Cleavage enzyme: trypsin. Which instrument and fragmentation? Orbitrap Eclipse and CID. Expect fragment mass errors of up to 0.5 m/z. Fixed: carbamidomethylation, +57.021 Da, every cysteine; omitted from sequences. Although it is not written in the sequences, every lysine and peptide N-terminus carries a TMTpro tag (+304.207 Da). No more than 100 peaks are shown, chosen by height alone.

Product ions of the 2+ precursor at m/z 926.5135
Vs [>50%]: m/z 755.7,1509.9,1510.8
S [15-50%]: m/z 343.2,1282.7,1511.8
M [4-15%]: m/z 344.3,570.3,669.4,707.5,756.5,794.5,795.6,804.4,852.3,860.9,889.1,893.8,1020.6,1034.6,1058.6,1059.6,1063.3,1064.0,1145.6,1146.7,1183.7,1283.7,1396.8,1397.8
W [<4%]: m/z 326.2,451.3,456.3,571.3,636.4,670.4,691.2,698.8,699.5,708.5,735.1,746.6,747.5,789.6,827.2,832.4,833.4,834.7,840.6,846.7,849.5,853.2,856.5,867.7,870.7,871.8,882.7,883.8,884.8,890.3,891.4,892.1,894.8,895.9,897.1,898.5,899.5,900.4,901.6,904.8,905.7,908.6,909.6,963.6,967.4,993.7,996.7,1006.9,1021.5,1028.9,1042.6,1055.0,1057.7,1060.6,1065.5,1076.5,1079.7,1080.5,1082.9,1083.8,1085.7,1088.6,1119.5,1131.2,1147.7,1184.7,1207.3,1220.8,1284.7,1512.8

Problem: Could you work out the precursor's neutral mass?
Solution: The m/z less the proton mass (1.00728), all multiplied by 2, is 1851.012 Da.

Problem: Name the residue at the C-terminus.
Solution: Asparagine, symbol N.

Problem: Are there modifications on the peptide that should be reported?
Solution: None.

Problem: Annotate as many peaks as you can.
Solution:
343.2 → y3
456.3 → y4
570.3 → y5
669.4 → y6
832.4 → y7
1058.6 → y9
1145.6 → y10
636.4 → b3
707.5 → b4
794.5 → b5
1020.6 → b7
1183.7 → b8
1282.7 → b9
1396.8 → b10
1509.9 → b11
571.3 → y5 13C
670.4 → y6 13C
708.5 → b4 13C
795.6 → b5 13C
1021.5 → b7 13C
1146.7 → y10 13C
1184.7 → b8 13C
1283.7 → b9 13C

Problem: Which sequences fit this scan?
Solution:
1. AFLASPEYVNLPIN - confident, 99%

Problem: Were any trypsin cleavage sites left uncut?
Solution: It has none.

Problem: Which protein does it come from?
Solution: Glutathione S-transferase P (GSTP1, P09211), residues 192 to 205.